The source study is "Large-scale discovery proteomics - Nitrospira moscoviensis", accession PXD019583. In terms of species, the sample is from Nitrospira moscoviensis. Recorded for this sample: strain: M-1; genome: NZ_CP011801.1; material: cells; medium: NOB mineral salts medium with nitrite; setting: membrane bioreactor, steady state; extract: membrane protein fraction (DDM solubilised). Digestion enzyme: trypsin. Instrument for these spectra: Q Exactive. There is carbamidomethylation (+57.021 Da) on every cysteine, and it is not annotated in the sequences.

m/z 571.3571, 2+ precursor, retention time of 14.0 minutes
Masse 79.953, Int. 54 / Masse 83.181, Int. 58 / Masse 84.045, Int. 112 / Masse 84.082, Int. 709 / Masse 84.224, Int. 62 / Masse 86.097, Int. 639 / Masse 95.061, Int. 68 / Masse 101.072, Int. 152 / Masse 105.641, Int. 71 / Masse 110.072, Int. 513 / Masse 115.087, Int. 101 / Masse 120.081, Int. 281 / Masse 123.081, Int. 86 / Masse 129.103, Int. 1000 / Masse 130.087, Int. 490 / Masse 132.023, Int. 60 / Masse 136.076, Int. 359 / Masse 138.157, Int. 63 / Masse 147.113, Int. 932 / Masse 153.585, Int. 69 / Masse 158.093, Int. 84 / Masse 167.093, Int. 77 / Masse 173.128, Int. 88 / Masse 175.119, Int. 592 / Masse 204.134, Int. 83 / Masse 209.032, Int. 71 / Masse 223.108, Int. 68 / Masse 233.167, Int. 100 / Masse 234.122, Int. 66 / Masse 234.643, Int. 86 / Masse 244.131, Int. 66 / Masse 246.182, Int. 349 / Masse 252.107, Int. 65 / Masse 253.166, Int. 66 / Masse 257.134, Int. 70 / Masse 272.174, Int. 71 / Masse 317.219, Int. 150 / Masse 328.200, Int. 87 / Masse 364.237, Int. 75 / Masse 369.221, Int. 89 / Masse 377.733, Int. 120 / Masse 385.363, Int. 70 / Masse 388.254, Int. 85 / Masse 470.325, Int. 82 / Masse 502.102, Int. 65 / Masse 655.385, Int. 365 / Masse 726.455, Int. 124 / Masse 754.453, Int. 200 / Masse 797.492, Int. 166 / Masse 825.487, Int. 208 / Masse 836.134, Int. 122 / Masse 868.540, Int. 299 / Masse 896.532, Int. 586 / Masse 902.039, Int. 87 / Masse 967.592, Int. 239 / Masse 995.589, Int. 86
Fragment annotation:
147.11,y1 +K
246.18,y2 +V
317.22,y3 +A
388.25,y4 +A
655.39,b6
328.20,b6 2+
754.45,b7 +V
377.73,b7 2+
825.49,b8 +A
896.53,b9 +A
995.59,b10 +V
129.10,y1-H2O
130.09,y1-NH3
797.49,y8-H2O
253.17,b2-NH3
369.22,b7-NH3 2+
868.54,a9
84.08,K-NH3 immonium
86.10,L/I immonium
First choice: LRGTLNVAAVK - 0.99
PTMs: none | Bonds covered: 5 of 10 | Protein's organism: Nitrospira moscoviensis | Measured neutral mass: 1140.700 Da